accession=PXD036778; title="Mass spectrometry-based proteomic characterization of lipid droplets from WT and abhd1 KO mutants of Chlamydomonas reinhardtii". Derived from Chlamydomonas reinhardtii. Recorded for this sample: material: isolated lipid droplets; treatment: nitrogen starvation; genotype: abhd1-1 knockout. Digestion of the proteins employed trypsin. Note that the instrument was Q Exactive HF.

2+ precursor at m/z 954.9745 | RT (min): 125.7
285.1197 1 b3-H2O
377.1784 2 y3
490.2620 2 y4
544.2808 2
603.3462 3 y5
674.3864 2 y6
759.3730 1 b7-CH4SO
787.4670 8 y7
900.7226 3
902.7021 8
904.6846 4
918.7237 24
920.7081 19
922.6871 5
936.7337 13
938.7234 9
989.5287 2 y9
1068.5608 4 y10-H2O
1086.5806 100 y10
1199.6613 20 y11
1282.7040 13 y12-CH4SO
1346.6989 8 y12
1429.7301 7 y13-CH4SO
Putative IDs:
1. SQSLM[+15.9949]M[+15.9949]LPSDLALLSDR [near certain]
Calculated mass: 1907.9333 Da | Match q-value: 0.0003 | Protein's organism: Chlamydomonas reinhardtii | Order taken from the database: S1-M5, S9-D10, S15-R17